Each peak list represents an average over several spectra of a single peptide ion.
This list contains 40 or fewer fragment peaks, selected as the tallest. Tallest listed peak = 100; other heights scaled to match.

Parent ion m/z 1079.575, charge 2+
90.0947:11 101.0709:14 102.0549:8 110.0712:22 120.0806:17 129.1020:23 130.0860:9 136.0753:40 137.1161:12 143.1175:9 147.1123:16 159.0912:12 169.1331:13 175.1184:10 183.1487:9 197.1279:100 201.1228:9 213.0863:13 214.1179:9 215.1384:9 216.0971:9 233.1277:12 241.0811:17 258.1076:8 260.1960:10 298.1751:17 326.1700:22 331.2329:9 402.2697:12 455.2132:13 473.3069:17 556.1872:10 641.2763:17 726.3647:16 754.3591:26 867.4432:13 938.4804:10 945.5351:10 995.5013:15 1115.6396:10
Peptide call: LM[Carbamidomethyl]EEEGILAGISSGAAVAAALK
Match confidence: uncertain
Other contenders: [Carbamidomethyl]-LMEEEGILAGISSGAAVAAALK (outside chance); LME[Carbamidomethyl]EEGILAGISSGAAVAAALK (outside chance); LMEEE[Carbamidomethyl]GILAGISSGAAVAAALK (outside chance)
The peaks do not settle the modification site.
Source protein: Cysteine synthase A (cysK, P0ABK5)
Residues: 262-283
Protein's organism: Escherichia coli
Fragment matches, assuming the first: 102.0549 immonium E, 129.1020 y_1-H2O, 130.0860 y_1-NH3, 147.1123 y_1, 260.1960 y_2, 331.2329 y_3, 402.2697 y_4, 473.3069 y_5, 945.5351 y_11, 1115.6396 y_13

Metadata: The sample material stems from Escherichia coli. Fragmentation | HCD.